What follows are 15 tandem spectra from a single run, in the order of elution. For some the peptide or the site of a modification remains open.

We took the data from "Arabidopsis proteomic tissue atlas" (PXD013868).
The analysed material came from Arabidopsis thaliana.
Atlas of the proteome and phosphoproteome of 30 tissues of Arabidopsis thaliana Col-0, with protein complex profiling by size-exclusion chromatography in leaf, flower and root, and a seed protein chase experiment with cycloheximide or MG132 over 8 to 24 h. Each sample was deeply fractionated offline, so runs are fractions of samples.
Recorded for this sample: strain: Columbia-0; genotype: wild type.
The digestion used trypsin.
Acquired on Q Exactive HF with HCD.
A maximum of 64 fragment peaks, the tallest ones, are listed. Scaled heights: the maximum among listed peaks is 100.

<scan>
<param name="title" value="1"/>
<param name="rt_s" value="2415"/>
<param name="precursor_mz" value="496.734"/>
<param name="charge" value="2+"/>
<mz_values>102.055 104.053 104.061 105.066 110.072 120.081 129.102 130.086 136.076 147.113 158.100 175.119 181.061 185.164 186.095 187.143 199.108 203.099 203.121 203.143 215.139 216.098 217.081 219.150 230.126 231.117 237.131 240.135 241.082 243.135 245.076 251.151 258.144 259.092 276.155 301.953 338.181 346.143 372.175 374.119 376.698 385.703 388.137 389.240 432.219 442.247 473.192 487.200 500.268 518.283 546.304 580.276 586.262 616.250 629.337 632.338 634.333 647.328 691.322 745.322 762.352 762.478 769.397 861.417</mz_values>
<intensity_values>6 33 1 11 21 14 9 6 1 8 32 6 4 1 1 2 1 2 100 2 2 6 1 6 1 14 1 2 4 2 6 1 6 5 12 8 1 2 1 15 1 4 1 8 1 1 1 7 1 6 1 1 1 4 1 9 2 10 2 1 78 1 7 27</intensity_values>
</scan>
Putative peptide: MVDEELEK
Probability correct: 99%
Marked peaks: 147.113 (y1+); 276.155 (y2+); 389.240 (y3+); 518.283 (y4+); 647.328 (y5+); 762.352 (y6+); 861.417 (y7+); 231.117 (b2+); 346.143 (b3+); 129.102 (y1-H2O+); 130.086 (y1-NH3+); 258.144 (y2-H2O+); 500.268 (y4-H2O+); 745.322 (y6-NH3+); 203.121 (a2+); 215.139 (internal EL-CO); 217.081 (internal DE-CO); 241.082 (internal EE-H2O); 243.135 (internal EL); 245.076 (internal DE); 259.092 (internal EE); 372.175 (internal EEL); 374.119 (internal DEE); 487.200 (internal DEEL); 102.055 (immonium E); 104.053 (immonium M)

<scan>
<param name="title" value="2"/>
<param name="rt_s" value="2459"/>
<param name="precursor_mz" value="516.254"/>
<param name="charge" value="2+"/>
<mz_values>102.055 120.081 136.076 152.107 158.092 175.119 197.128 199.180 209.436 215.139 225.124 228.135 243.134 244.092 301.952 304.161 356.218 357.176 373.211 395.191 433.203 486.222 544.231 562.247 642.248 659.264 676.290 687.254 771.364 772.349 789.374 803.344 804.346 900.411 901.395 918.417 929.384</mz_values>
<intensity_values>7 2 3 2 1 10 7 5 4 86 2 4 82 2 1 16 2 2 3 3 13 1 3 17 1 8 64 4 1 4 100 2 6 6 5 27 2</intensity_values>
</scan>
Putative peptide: LEINEEER
Probability correct: 99%
Marked peaks: 175.119 (y1+); 304.161 (y2+); 433.203 (y3+); 562.247 (y4+); 676.290 (y5+); 789.374 (y6+); 395.191 (y6++); 918.417 (y7+); 243.134 (b2+); 356.218 (b3+); 158.092 (y1-NH3+); 544.231 (y4-H2O+); 659.264 (y5-NH3+); 771.364 (y6-H2O+); 772.349 (y6-NH3+); 900.411 (y7-H2O+); 901.395 (y7-NH3+); 225.124 (b2-H2O+); 215.139 (a2+); 228.135 (internal IN); 244.092 (internal NE); 357.176 (internal EIN); 486.222 (internal EINE); 102.055 (immonium E)

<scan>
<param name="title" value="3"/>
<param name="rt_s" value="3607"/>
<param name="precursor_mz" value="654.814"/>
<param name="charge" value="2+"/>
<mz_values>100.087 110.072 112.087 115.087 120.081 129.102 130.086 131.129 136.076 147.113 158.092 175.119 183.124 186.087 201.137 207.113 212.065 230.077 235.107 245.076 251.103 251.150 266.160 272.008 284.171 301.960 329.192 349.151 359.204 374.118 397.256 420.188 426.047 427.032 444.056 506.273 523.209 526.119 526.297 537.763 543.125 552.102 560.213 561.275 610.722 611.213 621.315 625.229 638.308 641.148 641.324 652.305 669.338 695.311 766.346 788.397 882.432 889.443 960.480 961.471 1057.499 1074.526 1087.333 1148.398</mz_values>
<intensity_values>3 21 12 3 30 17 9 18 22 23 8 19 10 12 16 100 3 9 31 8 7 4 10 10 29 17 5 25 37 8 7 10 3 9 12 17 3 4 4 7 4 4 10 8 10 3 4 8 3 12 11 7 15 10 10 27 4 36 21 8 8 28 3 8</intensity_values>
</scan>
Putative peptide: SFNATFDEIHK
Probability correct: 99%
Marked peaks: 147.113 (y1+); 284.171 (y2+); 397.256 (y3+); 526.297 (y4+); 641.324 (y5+); 788.397 (y6+); 889.443 (y7+); 960.480 (y8+); 1074.526 (y9+); 537.763 (y9++); 235.107 (b2+); 349.151 (b3+); 420.188 (b4+); 129.102 (y1-H2O+); 130.086 (y1-NH3+); 266.160 (y2-H2O+); 1057.499 (y9-NH3+); 207.113 (a2+); 158.092 (internal NA-CO); 186.087 (internal NA); 245.076 (internal DE); 251.150 (internal IH); 110.072 (immonium H); 120.081 (immonium F)

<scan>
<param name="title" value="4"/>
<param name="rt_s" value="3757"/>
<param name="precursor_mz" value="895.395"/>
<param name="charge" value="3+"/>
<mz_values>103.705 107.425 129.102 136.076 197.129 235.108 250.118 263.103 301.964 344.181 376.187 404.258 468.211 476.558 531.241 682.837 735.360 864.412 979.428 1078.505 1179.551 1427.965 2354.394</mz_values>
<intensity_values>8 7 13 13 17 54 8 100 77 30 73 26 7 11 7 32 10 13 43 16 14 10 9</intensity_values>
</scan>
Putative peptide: DFLYTDM(+15.99)KTENMTVDETDDTRK
Probability correct: 70%
Other possibilities: DFLYTDMKTENM(+15.99)TVDETDDTRK, probability 20%
Marked peaks for the first candidate: 404.258 (y3+); 735.360 (y6+); 864.412 (y7+); 979.428 (y8+); 1078.505 (y9+); 1179.551 (y10+); 263.103 (b2+); 376.187 (b3+); 129.102 (y1-H2O+); 531.241 (y9-NH3++); 235.108 (a2+); 136.076 (immonium Y)

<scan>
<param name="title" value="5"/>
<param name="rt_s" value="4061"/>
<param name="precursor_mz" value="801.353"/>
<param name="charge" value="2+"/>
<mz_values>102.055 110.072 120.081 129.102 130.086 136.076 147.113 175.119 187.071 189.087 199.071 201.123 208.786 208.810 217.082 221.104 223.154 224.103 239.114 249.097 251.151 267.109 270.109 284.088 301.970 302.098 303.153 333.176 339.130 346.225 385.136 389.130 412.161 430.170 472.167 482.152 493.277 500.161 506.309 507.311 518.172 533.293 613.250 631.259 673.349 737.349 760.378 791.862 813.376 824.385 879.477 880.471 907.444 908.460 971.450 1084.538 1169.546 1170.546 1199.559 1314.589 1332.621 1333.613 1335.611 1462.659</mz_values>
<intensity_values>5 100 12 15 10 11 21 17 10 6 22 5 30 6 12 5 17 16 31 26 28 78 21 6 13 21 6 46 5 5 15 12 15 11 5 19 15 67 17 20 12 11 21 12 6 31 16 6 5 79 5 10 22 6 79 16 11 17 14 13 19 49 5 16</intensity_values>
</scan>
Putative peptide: ESADDLFSGM(+15.99)TVGEK
Probability correct: 99%
Marked peaks: 147.113 (y1+); 333.176 (y3+); 533.293 (y5+); 737.349 (y7+); 824.385 (y8+); 971.450 (y9+); 1084.538 (y10+); 1199.559 (y11+); 1314.589 (y12+); 217.082 (b2+); 518.172 (b5+); 631.259 (b6+); 129.102 (y1-H2O+); 130.086 (y1-NH3+); 673.349 (y7-CH4SO+); 199.071 (b2-H2O+); 270.109 (b3-H2O+); 385.136 (b4-H2O+); 500.161 (b5-H2O+); 613.250 (b6-H2O+); 102.055 (a1+); 189.087 (a2+); 187.071 (internal AD); 201.123 (internal TV); 302.098 (internal ADD); 389.130 (internal SADD); 120.081 (immonium F)

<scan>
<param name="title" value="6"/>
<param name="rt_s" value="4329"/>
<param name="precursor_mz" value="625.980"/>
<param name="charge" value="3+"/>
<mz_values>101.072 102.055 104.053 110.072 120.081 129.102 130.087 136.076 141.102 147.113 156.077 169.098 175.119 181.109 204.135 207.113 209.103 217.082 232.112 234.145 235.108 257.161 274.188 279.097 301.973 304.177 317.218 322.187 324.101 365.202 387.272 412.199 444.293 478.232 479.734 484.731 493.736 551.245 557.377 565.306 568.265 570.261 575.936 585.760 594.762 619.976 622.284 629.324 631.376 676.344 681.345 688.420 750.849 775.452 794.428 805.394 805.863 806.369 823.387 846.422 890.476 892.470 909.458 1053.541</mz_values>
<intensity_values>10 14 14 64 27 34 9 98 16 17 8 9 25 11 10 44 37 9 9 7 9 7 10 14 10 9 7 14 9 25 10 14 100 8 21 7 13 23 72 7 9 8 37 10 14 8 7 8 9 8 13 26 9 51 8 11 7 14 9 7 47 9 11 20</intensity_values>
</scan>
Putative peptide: HALKDEEYDSMLGIVR
Probability correct: 99%
Marked peaks: 175.119 (y1+); 274.188 (y2+); 387.272 (y3+); 444.293 (y4+); 557.377 (y5+); 688.420 (y6+); 775.452 (y7+); 890.476 (y8+); 1053.541 (y9+); 209.103 (b2+); 322.187 (b3+); 565.306 (b5+); 823.387 (b7+); 412.199 (b7++); 493.736 (b8++); 551.245 (b9++); 594.762 (b10++); 257.161 (y2-NH3+); 304.177 (b3-H2O+); 676.344 (b6-H2O+); 806.369 (b7-NH3+); 484.731 (b8-H2O++); 585.760 (b10-H2O++); 181.109 (a2+); 619.976 (parent-H2O+++); 279.097 (internal YD); 102.055 (immonium E); 104.053 (immonium M); 110.072 (immonium H); 136.076 (immonium Y)

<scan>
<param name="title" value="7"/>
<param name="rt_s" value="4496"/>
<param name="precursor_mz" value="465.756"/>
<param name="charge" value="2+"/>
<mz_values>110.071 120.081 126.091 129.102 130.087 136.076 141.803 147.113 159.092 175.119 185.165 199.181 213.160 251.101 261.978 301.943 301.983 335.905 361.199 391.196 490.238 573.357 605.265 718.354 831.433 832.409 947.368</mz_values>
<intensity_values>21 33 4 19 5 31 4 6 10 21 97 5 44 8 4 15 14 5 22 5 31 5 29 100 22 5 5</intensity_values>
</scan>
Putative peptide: VLLDEWR
Probability correct: 99%
Marked peaks: 175.119 (y1+); 361.199 (y2+); 490.238 (y3+); 605.265 (y4+); 718.354 (y5+); 831.433 (y6+); 213.160 (b2+); 185.165 (a2+); 159.092 (immonium W)

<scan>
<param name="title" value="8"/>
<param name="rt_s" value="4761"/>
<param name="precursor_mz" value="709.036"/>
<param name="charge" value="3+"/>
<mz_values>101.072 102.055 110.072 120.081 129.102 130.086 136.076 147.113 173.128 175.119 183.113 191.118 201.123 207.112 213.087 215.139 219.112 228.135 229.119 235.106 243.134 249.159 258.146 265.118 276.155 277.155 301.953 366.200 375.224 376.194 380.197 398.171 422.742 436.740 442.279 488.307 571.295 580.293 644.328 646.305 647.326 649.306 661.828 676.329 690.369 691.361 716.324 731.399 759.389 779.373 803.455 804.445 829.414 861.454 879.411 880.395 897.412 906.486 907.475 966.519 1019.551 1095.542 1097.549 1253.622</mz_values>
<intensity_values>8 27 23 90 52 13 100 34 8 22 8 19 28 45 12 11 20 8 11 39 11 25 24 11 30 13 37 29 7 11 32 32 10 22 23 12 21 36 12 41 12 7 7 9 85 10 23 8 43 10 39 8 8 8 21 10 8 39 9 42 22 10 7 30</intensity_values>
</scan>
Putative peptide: LNSHGHIIGTEYISDLVEK
Probability correct: 99%
Marked peaks: 147.113 (y1+); 276.155 (y2+); 375.224 (y3+); 488.307 (y4+); 690.369 (y6+); 803.455 (y7+); 966.519 (y8+); 1095.542 (y9+); 1253.622 (y11+); 228.135 (b2+); 646.305 (b6+); 759.389 (b7+); 380.197 (b7++); 436.740 (b8++); 580.293 (b11++); 661.828 (b12++); 129.102 (y1-H2O+); 130.086 (y1-NH3+); 258.146 (y2-H2O+); 731.399 (y13-H2O++); 571.295 (b11-H2O++); 173.128 (internal IS-CO); 183.113 (internal IS-H2O); 201.123 (internal IS); 229.119 (internal DL); 249.159 (internal YI-CO); 277.155 (internal YI); 102.055 (immonium E); 110.072 (immonium H); 136.076 (immonium Y)

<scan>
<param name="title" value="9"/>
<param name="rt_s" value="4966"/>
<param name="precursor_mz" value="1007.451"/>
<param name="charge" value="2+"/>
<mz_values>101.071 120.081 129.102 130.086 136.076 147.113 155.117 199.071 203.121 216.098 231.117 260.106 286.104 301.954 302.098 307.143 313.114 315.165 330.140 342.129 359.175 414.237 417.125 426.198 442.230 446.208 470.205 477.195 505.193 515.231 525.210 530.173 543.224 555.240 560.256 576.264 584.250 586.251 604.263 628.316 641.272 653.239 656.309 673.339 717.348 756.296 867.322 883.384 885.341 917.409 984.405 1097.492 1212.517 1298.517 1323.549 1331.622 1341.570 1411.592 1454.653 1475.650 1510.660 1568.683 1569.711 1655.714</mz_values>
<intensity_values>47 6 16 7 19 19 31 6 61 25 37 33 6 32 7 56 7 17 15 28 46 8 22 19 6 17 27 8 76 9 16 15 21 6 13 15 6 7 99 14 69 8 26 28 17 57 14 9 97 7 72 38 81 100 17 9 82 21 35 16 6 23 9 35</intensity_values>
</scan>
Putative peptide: VMQSNLEDLVEDGNYC(+57.02)K
Probability correct: 99%
Marked peaks: 147.113 (y1+); 307.143 (y2+); 470.205 (y3+); 584.250 (y4+); 641.272 (y5+); 756.296 (y6+); 885.341 (y7+); 984.405 (y8+); 1097.492 (y9+); 1212.517 (y10+); 1341.570 (y11+); 1454.653 (y12+); 1568.683 (y13+); 1655.714 (y14+); 231.117 (b2+); 359.175 (b3+); 446.208 (b4+); 560.256 (b5+); 673.339 (b6+); 917.409 (b8+); 129.102 (y1-H2O+); 130.086 (y1-NH3+); 867.322 (y7-H2O+); 1323.549 (y11-H2O+); 883.384 (y15-H2O++); 543.224 (b5-NH3+); 656.309 (b6-NH3+); 203.121 (a2+); 216.098 (internal QS); 260.106 (internal MQ); 302.098 (internal EDG); 315.165 (internal SNL); 330.140 (internal QSN); 101.071 (immonium Q); 136.076 (immonium Y)

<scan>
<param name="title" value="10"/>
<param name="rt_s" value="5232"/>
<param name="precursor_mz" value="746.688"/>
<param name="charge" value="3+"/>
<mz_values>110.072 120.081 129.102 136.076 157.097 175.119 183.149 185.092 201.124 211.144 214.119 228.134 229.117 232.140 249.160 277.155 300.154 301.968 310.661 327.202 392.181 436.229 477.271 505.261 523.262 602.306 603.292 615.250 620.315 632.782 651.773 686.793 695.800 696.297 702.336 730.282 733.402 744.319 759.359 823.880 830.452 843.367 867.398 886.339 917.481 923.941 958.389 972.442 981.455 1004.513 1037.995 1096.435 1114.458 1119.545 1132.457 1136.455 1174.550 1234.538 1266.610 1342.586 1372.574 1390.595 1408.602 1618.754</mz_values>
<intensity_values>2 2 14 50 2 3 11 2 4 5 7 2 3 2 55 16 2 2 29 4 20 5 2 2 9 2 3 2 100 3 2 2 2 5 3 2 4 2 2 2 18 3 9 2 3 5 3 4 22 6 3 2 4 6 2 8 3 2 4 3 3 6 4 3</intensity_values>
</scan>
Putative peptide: YLDLSENHFDSSPIPSGFGR
Probability correct: 99%
Marked peaks: 175.119 (y1+); 232.140 (y2+); 436.229 (y4+); 523.262 (y5+); 620.315 (y6+); 310.661 (y6++); 733.402 (y7+); 830.452 (y8+); 917.481 (y9+); 1004.513 (y10+); 1119.545 (y11+); 1266.610 (y12+); 702.336 (y13++); 759.359 (y14++); 823.880 (y15++); 867.398 (y16++); 923.941 (y17++); 981.455 (y18++); 1037.995 (y19++); 277.155 (b2+); 392.181 (b3+); 505.261 (b4+); 972.442 (b8+); 1234.538 (b10+); 1408.602 (b12+); 602.306 (y6-H2O+); 603.292 (y6-NH3+); 1390.595 (b12-H2O+); 695.800 (b12-H2O++); 696.297 (b12-NH3++); 744.319 (b13-H2O++); 249.160 (a2+); 477.271 (a4+); 157.097 (internal SP-CO); 183.149 (internal PI-CO); 185.092 (internal SP); 201.124 (internal LS); 211.144 (internal PI); 229.117 (internal LD); 110.072 (immonium H); 120.081 (immonium F); 136.076 (immonium Y)

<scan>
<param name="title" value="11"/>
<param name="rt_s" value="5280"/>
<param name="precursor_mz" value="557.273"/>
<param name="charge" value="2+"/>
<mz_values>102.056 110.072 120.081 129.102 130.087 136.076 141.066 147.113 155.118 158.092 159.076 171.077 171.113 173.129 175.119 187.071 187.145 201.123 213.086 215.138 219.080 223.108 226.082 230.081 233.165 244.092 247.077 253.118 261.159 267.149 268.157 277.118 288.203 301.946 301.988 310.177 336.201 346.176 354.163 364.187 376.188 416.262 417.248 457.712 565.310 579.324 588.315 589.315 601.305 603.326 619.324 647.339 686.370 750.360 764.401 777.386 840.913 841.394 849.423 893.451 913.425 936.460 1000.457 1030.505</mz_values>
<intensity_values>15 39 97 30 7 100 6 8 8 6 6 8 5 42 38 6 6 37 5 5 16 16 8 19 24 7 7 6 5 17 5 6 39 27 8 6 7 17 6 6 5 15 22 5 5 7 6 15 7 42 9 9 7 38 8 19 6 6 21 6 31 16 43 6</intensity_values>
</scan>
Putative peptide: LSYM(+15.99)WELR
Probability correct: 99%
Marked peaks: 175.119 (y1+); 288.203 (y2+); 417.248 (y3+); 603.326 (y4+); 750.360 (y5+); 913.425 (y6+); 1000.457 (y7+); 201.123 (b2+); 364.187 (b3+); 158.092 (y1-NH3+); 849.423 (y6-CH4SO+); 936.460 (y7-CH4SO+); 346.176 (b3-H2O+); 173.129 (a2+); 102.056 (immonium E); 136.076 (immonium Y)

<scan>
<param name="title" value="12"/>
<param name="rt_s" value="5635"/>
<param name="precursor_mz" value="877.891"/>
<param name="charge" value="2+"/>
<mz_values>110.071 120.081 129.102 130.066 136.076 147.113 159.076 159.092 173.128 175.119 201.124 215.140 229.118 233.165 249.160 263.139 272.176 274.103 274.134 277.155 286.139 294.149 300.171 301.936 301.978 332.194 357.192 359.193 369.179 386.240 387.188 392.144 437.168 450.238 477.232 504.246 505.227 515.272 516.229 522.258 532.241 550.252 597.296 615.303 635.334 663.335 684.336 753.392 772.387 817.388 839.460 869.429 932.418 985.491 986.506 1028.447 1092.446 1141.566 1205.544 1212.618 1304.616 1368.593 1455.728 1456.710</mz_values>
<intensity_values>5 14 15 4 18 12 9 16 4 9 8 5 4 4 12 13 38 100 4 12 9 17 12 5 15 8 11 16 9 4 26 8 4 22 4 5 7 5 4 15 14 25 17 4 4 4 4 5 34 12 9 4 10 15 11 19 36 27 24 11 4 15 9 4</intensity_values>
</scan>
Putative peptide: TGDLYIC(+57.02)DGYFGVM(+15.99)K
Probability correct: 99%
Marked peaks: 147.113 (y1+); 294.149 (y2+); 450.238 (y4+); 817.388 (y7+); 932.418 (y8+); 1092.446 (y9+); 1205.544 (y10+); 1368.593 (y11+); 159.076 (b2+); 274.103 (b3+); 387.188 (b4+); 550.252 (b5+); 663.335 (b6+); 129.102 (y1-H2O+); 386.240 (y4-CH4SO+); 753.392 (y7-CH4SO+); 1028.447 (y9-CH4SO+); 369.179 (b4-H2O+); 532.241 (b5-H2O+); 359.193 (a4+); 522.258 (a5+); 201.124 (internal DL-CO); 229.118 (internal DL); 249.160 (internal LY-CO); 277.155 (internal LY); 286.139 (internal GDL); 120.081 (immonium F); 136.076 (immonium Y)
Looks chimeric with: WIGWAGVNVPDEVGQK/2 at m/z 877.95, with 300.171 (b2+); 332.194 (y3+); 357.192 (b3+); 772.387 (y7+); 985.491 (y9+); 1212.618 (y12+); 1455.728 (y14+)

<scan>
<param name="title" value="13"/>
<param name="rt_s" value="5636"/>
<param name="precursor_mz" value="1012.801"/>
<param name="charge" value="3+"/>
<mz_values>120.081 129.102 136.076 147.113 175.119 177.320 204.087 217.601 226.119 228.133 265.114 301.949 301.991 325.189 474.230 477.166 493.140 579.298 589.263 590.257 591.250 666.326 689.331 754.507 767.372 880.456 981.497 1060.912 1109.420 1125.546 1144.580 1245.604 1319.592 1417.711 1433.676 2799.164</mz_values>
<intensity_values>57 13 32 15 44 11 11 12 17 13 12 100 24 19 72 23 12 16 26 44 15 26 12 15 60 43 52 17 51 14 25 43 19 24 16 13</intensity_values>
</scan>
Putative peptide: YHSADGEEGYPGAVSVTATYTLTSATTMR
Probability correct: 90%
Marked peaks: 175.119 (y1+); 579.298 (y5+); 666.326 (y6+); 767.372 (y7+); 880.456 (y8+); 981.497 (y9+); 1144.580 (y10+); 1245.604 (y11+); 1417.711 (y13+); 1109.420 (b10+); 226.119 (internal PGA); 228.133 (internal GAV); 325.189 (internal PGAV); 136.076 (immonium Y)

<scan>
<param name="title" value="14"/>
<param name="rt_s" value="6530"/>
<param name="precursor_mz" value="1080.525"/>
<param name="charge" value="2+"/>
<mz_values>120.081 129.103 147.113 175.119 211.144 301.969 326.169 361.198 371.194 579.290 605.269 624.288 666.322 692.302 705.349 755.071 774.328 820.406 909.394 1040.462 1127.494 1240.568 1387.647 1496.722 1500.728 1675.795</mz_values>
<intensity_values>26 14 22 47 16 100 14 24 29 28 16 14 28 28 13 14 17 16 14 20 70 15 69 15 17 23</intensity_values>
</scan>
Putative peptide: LAATESSIFISGYDNMVWR
Probability correct: 90%
Marked peaks: 175.119 (y1+); 361.198 (y2+); 705.349 (y5+); 1040.462 (y8+); 1127.494 (y9+); 1240.568 (y10+); 1387.647 (y11+); 1500.728 (y12+); 120.081 (immonium F)

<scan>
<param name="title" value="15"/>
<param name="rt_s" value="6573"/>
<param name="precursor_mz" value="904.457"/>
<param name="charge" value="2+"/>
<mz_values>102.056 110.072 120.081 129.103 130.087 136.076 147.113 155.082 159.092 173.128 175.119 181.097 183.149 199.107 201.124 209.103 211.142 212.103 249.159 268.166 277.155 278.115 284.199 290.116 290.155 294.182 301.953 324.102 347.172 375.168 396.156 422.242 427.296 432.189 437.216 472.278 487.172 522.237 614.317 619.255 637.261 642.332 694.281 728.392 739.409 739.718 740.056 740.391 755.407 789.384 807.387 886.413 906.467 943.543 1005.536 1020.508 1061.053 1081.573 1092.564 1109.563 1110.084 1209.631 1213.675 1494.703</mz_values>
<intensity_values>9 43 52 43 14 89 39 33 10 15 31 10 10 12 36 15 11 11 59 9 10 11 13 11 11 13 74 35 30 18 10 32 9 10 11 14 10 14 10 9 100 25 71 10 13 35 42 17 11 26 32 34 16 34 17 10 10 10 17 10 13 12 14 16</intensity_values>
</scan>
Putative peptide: ISIGTDESVVQEIFDR
Probability correct: 99%
Marked peaks: 175.119 (y1+); 437.216 (y3+); 807.387 (y6+); 906.467 (y7+); 1005.536 (y8+); 1092.564 (y9+); 1494.703 (y13+); 201.124 (b2+); 472.278 (b5+); 789.384 (y6-H2O+); 173.128 (a2+); 102.056 (immonium E); 120.081 (immonium F)